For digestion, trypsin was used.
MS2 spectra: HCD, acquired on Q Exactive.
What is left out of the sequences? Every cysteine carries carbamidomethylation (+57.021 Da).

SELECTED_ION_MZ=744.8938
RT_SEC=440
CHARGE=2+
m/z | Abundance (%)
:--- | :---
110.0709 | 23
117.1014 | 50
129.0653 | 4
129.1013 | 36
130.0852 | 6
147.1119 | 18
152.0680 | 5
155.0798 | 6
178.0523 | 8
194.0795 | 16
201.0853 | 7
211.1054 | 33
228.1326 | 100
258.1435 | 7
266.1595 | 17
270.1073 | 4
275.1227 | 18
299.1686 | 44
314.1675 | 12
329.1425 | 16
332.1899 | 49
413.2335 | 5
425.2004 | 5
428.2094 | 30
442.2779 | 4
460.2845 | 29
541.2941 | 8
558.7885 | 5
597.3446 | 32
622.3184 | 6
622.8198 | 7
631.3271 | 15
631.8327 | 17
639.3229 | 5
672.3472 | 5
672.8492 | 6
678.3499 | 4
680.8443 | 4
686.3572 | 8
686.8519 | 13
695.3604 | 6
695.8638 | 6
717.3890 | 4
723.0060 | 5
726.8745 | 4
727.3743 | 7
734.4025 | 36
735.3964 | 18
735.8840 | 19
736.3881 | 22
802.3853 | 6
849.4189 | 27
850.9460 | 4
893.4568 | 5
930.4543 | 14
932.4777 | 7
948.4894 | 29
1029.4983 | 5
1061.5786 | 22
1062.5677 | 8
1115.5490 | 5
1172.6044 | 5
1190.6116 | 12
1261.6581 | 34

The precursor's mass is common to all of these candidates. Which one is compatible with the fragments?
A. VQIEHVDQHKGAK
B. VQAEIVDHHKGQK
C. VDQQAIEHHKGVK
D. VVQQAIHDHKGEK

VQAEIVDHHKGQK (B). Counting the matched b and y ions gives 5 for A, 17 for B, 3 for C and 2 for D.

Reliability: near certain, 99%
Marked peaks: 147.1119 is y1 | 332.1899 is y3 | 460.2845 is y4 | 597.3446 is y5 | 734.4025 is y6 | 849.4189 is y7 | 948.4894 is y8 | 1061.5786 is y9 | 1190.6116 is y10 | 1261.6581 is y11 | 631.3271 is y11++ | 695.3604 is y12++ | 228.1326 is b2 | 299.1686 is b3 | 428.2094 is b4 | 541.2941 is b5 | 1029.4983 is b9 | 129.1013 is y1-H2O | 130.0852 is y1-NH3 | 258.1435 is y2-NH3 | 1172.6044 is y10-H2O | 622.3184 is y11-H2O++ | 622.8198 is y11-NH3++ | 686.3572 is y12-H2O++ | 686.8519 is y12-NH3++ | 211.1054 is b2-NH3 | 735.8840 is p-H2O++ | 736.3881 is p-NH3++ | 201.0853 is internal-AE | 266.1595 is internal-HK | 275.1227 is internal-HH | 314.1675 is internal-AEI | 329.1425 is internal-QAE | 413.2335 is internal-AEIV | 110.0709 is imm. H | 631.8327 is y11++ M+1 | 695.8638 is y12++ M+1